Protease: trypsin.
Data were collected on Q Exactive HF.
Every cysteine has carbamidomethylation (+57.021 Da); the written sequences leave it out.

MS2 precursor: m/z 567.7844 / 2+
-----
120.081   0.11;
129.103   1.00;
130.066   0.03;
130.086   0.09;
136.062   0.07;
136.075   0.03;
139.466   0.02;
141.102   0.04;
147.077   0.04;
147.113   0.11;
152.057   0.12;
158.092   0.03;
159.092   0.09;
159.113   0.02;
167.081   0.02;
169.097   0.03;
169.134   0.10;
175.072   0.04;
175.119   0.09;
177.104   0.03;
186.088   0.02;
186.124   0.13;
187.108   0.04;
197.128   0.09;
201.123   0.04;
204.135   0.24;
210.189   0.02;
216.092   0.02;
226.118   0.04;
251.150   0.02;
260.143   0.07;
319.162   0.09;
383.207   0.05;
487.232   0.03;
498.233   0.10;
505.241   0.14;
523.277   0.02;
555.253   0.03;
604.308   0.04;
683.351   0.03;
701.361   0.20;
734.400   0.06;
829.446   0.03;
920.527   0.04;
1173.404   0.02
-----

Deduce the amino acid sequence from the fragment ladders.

Precursor record: m/z 567.7844 | charge 2+ | neutral mass 1133.554 Da.

y ladder (C-terminus first), start = water + proton (19.018):
y1 147.113: +128.095 = K
y2 204.135: +57.022 = G
y3 319.162: +115.027 = perhaps D
y4 505.241: +186.079 = W
y5 604.308: +99.067 = V
y6 701.361: +97.053 = P
Interval from the last y ion to the full peptide (MH+): 433.20 = an unresolved gap

What the steps support is (433.20 Da)PVW(115.027 Da)GK; they leave the rest open.

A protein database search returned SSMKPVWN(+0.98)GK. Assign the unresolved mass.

SSMK weighs 433.200, for the gap of 433.20.
N(+0.98) weighs 115.027, for the gap of 115.027.
The peptide's calculated mass is 1133.554 Da.

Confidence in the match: confident, 99%
Peak labels: y1-18 at 129.10, y2 at 204.14, y6 at 701.36, y4 at 505.24, y2-18 at 186.12, y1 at 147.11, int PVWN(+0.98) at 498.23, y1-17 at 130.09, y3 at 319.16, imm. W at 159.09, int PVW at 383.21, a2 at 147.08, y2-17 at 187.11, b2 at 175.07, y5 at 604.31, y4-18 at 487.23, int PVWN(+0.98)G at 555.25